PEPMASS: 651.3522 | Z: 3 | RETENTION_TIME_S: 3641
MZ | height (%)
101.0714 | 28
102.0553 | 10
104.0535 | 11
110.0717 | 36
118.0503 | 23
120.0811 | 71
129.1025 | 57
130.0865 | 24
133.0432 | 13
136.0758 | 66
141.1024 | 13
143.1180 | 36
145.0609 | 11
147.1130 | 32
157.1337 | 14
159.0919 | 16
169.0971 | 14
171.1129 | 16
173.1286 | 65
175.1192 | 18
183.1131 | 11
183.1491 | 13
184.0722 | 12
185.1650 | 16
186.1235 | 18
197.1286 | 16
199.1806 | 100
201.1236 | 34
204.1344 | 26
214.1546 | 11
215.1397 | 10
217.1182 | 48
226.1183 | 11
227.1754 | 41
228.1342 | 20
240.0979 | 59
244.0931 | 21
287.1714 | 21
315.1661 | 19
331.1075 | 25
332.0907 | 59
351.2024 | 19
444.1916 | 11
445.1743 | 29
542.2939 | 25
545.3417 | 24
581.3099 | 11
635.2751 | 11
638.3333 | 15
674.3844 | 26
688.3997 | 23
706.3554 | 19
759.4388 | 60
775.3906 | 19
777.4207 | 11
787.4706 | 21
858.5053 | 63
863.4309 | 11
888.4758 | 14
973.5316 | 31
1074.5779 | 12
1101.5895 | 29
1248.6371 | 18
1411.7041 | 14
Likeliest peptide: ILGSGIYSSSVLHGM[Carbamidomethyl]VFK
Estimated confidence: 0.40
Alternatives: ILGSGIYSSSVLHGMVFK[Carbamidomethyl] (0.05); ILGSGIYSSSVLH[Carbamidomethyl]GMVFK (0.05)
Neutral mass: 1951.035 Da
Matched peaks (first sequence): y1 = 147.11, y3^2+ = 197.13, y4 = 581.31, y5 = 638.33, y6 = 775.39, y7 = 888.48, y9 = 1074.58, y11 = 1248.64, y12 = 1411.70, y12^2+ = 706.36, y16^2+ = 863.43, b2 = 227.18, y1-H2O = 129.10, y1-NH3 = 130.09, a2 = 199.18, int(LGSG) = 315.17, Imm-M = 104.05, Imm-H = 110.07, Imm-F = 120.08, Imm-Y = 136.08

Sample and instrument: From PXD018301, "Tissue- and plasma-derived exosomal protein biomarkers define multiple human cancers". Organisms in this study: Homo sapiens and Mus musculus. Recorded for this sample: strain: 4T1 (breast cancer cell line); material: exosomes from cell culture supernatant; extract: sequential ultracentrifugation, tryptic digest. Digestion: trypsin. Fragmentation used: HCD.